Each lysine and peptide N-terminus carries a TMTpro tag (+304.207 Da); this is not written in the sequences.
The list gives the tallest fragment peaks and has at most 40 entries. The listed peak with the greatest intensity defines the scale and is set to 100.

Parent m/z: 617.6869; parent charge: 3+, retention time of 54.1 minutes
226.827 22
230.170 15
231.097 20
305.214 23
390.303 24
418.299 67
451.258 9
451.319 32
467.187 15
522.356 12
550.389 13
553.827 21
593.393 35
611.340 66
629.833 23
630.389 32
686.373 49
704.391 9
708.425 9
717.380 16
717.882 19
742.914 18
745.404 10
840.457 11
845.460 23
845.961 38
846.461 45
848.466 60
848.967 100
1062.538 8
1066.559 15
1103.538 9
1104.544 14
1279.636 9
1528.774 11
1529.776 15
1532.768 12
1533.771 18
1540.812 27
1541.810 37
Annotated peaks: y1 +K = 451.319, y2 +A = 522.356, y3 +A = 593.393, y4 +D = 708.425, y7^2 +RIE = 553.827, y8^2 +D = 611.340, y10^2 +PD = 717.380, b1 +I = 418.299, b4 +PDD = 745.404, b5^2 +R = 451.258, b8^2 +IED = 629.833, a1 = 390.303, whole tag = 305.214, y10^2 iso1 = 717.882
Possible peptides:
* IPDDRIEDAAK [confident]
PTMs: only the fixed ones | Elemental formula: C68[13C]14H137N17[15N]4O26 | Calculated mass: 1850.0395 Da | Mass error: -0.3 ppm | Explained intensity: 36% | Bonds covered: 8 of 10 | Neutral mass: 1850.039 Da | Stretches of unproven order: P2-D3, I6-E7

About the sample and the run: Enzyme used for proteolysis: trypsin. Instrument for these spectra: Orbitrap Fusion Lumos.